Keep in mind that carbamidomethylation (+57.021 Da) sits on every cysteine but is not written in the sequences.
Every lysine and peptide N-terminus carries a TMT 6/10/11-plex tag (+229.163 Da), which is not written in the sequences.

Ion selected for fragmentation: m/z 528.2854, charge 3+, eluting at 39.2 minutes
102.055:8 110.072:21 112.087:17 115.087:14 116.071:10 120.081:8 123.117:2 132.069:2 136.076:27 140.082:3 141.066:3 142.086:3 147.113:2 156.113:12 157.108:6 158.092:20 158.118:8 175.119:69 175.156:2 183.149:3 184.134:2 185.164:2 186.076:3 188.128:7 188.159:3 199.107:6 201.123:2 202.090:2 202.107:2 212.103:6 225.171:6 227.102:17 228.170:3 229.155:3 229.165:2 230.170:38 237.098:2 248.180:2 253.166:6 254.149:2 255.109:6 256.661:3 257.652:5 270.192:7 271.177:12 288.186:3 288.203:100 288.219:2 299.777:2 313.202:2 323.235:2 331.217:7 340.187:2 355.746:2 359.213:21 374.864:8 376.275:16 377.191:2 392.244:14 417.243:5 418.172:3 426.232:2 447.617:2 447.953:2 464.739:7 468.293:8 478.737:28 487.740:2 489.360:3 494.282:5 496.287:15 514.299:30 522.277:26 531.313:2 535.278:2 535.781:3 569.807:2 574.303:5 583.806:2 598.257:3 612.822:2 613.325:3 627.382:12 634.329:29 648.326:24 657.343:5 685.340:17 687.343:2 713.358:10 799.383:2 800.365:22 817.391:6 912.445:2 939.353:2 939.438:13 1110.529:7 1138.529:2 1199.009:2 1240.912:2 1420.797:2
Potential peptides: {"EYYDRIPELR": "99%"}
PTMs: only the fixed ones
Elemental formula: C69[13C]4H112N17[15N]O21
Calculated monoisotopic mass: 1581.8354 Da
Mass error: -0.6 ppm
Intensity explained: 66%
Bond coverage: 9 of 9
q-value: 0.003
Measured neutral mass: 1581.834 Da
Peptide ends: one end was not made by the enzyme
Order not fixed by the main ion series: none
Peak labels:
m/z 102.055: Imm-E
m/z 112.087: Imm-R-NH3
m/z 136.076: Imm-Y
m/z 157.108: y1-H2O
m/z 158.092: y1-NH3
m/z 175.119: y1
m/z 199.107: PE-CO internal
m/z 227.102: PE internal
m/z 230.170: cleaved tag
m/z 257.652: y4²⁺
m/z 270.192: y2-H2O
m/z 271.177: y2-NH3
m/z 288.203: y2
m/z 331.217: a1
m/z 340.187: IPE internal
m/z 359.213: b1
m/z 392.244: y6²⁺
m/z 417.243: y3
m/z 478.737: b5²⁺
m/z 494.282: a2
m/z 496.287: y4-H2O
m/z 514.299: y4
m/z 522.277: b2
m/z 535.278: b6²⁺
m/z 535.781: b6²⁺ 13C
m/z 583.806: b7²⁺
m/z 612.822: y9²⁺
m/z 613.325: y9²⁺ 13C
m/z 627.382: y5
m/z 648.326: b8²⁺
m/z 657.343: a3
m/z 685.340: b3
m/z 800.365: b4
m/z 939.438: b5-NH3

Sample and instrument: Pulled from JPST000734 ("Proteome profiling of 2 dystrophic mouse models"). organism=Mus musculus. Sample conditions: strain: C57BL/6 background; material: tibialis anterior muscle; health: mixed: healthy and Duchenne muscular dystrophy models; multiplexed genotypes: wild type, mdx, mdx52 (3 mice each); fraction: IEF fraction 52. Protease: trypsin. The spectra come from Q Exactive, and fragmentation was by HCD.